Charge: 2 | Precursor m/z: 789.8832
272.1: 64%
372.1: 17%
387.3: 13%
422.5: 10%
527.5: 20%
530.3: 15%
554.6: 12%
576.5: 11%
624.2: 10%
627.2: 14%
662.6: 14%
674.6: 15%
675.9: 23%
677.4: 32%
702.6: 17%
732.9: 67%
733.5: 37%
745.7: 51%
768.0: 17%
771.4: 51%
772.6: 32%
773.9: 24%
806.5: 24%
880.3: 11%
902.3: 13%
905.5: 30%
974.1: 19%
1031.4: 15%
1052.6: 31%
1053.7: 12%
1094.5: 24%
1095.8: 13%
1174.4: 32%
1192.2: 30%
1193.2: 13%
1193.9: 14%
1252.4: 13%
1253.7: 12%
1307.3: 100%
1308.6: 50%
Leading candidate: GGPPFAFVEFE[Methyl]DPR
Match probability: 0.90
Mods: methylation on E11
Calculated mass: 1577.7514 Da
Precursor mass error: +0.3 ppm
Bond coverage: 8 of 13
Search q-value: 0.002
Explained peaks: y2 = 272.1 | y3 = 387.3 | y4 = 530.3 | y5 = 677.4 | y6 = 806.5 | y7 = 905.5 | y8 = 1052.6 | y12++ = 732.9 | b6 = 527.5 | b9 = 902.3 | b10-H2O = 1031.4 | y8 13C = 1053.7

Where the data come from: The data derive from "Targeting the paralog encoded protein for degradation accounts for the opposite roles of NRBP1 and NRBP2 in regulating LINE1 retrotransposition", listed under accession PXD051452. The origin of the sample is Homo sapiens. Sample conditions: strain: MCF-7; material: cells; extract: immunoprecipitate, in-gel trypsin digest. Enzyme: trypsin. Fragments were measured at unit resolution, so match them within 0.5 m/z.